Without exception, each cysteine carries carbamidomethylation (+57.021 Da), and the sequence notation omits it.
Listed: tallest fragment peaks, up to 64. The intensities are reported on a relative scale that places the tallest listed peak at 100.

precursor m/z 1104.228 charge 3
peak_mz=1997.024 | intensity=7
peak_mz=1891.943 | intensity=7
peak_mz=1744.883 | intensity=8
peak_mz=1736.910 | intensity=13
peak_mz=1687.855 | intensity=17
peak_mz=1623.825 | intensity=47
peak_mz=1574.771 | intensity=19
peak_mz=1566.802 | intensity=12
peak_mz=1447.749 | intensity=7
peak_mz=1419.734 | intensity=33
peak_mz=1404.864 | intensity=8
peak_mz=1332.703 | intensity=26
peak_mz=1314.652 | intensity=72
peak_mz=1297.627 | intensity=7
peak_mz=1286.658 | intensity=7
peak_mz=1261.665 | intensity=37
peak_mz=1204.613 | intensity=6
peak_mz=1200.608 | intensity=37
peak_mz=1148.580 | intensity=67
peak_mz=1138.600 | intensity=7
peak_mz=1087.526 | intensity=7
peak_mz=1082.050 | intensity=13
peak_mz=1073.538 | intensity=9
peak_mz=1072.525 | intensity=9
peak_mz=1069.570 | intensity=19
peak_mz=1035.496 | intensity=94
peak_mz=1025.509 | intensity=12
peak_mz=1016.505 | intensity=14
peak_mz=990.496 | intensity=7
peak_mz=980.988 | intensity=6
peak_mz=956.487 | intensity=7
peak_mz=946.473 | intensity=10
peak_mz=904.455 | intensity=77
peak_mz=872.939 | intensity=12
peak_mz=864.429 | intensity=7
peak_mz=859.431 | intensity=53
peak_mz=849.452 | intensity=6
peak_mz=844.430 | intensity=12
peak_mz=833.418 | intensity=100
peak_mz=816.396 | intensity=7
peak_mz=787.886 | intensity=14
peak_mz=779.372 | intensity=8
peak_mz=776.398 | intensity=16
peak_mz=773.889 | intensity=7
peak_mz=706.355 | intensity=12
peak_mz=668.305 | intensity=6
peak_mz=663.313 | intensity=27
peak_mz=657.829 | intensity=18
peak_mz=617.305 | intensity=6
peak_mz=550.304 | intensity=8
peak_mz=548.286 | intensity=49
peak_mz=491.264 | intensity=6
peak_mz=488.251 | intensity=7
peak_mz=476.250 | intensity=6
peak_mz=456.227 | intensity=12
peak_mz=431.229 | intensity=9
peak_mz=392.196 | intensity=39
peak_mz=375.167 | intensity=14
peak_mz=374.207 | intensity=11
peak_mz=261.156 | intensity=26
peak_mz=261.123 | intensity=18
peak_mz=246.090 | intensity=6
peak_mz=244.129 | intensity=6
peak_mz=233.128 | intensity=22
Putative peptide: IETRFPDPLMNPYLGFSALLMAGLDGVMNK (high, 99%)
Molecular formula: C150H236N36O42S3 | Calculated mass: 3309.6600 Da | Matched intensity: 95% | Bonds covered: 22 of 29 | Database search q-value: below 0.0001 | Protein: Glutamine synthetase (glnA1, Q0K990) | Location: 359-388 | Protein's organism: Cupriavidus necator | Order taken from the database: I1-D7, N29-K30
Marked peaks:
261.156 y2
392.196 y3
491.264 y4
548.286 y5
663.313 y6
776.398 y7
833.418 y8
904.455 y9
1035.496 y10
1148.580 y11
1261.665 y12
1332.703 y13
1419.734 y14
1566.802 y15
1623.825 y16
1736.910 y17
1997.024 y19
859.431 b7
956.487 b8
1069.570 b9
1200.608 b10
1314.652 b11
657.829 b11 2+
706.355 b12 2+
1574.771 b13
787.886 b13 2+
1687.855 b14
844.430 b14 2+
1744.883 b15
872.939 b15 2+
1891.943 b16
946.473 b16 2+
1025.509 b18 2+
1082.050 b19 2+
1138.600 b20 2+
244.129 y2-NH3
375.167 y3-NH3
816.396 y8-NH3
990.496 y19-NH3 2+
1297.627 b11-NH3
779.372 b13-NH3 2+
864.429 b15-NH3 2+
980.988 b17-H2O 2+
1016.505 b18-H2O 2+
1073.538 b19-NH3 2+
1286.658 a11
233.128 PY-CO internal
246.090 MN internal
261.123 PY internal
374.207 PYL internal
431.229 PYLG internal
456.227 PLMN internal
488.251 NPYL internal
668.305 PDPLMN internal

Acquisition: In terms of species, the sample is from Cupriavidus necator H16. Sample details: strain: H16 (DSM 428); genome: GCA_000009285.2; material: whole cells; setting: chemostat steady state; medium: minimal medium, ammonium limitation (fructose carbon source); dilution rate: 0.25 per hour. Digestion was done with trypsin. MS instrument: Q Exactive HF | fragmentation: HCD.